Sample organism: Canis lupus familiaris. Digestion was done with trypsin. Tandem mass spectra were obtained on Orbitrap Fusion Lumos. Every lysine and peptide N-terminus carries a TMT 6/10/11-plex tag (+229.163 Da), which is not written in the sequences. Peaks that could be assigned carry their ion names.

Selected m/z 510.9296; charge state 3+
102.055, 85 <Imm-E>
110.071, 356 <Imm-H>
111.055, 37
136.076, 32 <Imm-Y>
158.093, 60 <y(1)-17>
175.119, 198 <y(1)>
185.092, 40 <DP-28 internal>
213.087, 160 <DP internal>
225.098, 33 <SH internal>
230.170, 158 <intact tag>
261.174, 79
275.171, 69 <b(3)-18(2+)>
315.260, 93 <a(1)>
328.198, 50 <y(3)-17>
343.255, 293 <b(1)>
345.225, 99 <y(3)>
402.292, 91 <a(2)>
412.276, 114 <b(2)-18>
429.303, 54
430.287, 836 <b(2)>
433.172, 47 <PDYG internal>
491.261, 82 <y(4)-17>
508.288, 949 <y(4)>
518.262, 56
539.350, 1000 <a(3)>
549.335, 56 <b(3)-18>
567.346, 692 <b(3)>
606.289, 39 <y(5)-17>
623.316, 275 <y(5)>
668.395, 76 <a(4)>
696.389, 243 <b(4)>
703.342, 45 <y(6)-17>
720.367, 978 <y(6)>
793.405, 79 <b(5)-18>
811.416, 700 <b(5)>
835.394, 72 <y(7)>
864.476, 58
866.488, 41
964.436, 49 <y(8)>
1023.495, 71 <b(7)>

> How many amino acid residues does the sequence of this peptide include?
Residue count: 11.

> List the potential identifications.
1. LSHEDPDYGLR 99%